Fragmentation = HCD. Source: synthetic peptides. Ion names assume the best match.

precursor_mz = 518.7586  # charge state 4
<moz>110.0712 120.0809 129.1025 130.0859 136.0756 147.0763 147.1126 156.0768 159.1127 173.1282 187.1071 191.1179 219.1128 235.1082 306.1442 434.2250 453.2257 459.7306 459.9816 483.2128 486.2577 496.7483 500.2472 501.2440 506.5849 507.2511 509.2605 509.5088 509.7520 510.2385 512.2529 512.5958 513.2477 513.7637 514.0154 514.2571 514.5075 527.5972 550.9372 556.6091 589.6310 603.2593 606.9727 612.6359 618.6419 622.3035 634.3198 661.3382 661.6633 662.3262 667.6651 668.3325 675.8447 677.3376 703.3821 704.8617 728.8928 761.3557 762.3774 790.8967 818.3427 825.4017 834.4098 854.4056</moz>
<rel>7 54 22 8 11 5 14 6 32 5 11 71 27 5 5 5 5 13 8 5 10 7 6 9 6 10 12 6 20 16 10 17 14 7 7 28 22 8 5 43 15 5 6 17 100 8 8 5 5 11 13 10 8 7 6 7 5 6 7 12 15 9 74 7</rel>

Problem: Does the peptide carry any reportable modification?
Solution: Modifications to report: none.

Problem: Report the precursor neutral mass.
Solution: 2071.005 Da. Working: subtract the proton mass 1.00728 from the m/z, then multiply by 4.

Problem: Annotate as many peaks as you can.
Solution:
mz,ion
618.64,y17³⁺
834.41,y15²⁺
191.12,a2
120.08,immonium F
556.61,y15³⁺
159.11,int SV-CO
514.26,precursor-H2O⁴⁺
219.11,b2
129.10,y1-H2O
514.51,precursor-NH3⁴⁺
589.63,y16³⁺
147.11,y1
667.67,y18³⁺
790.90,y14²⁺
187.11,int SV
662.33,y11²⁺
825.40,y15-H2O²⁺
527.60,y14³⁺
130.09,y1-NH3
762.38,y13²⁺
854.41,b16-H2O²⁺
110.07,immonium H
306.14,b3
235.11,int FS
434.23,y4

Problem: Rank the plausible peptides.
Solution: AFSVSGSLQRHETTHSAEK - 0.99

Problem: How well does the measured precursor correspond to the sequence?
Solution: A theoretical m/z of 518.7593 puts the error at -1.4 ppm.

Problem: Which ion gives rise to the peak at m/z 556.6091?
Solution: The m/z 556.6091 peak is y15³⁺, meaning the last 15 residues (SGSLQRHETTHSAEK), charge 3+.

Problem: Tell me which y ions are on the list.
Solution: y1, y4, y11, y13, y14, y15, y16, y17 and y18.

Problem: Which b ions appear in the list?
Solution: b2 and b3.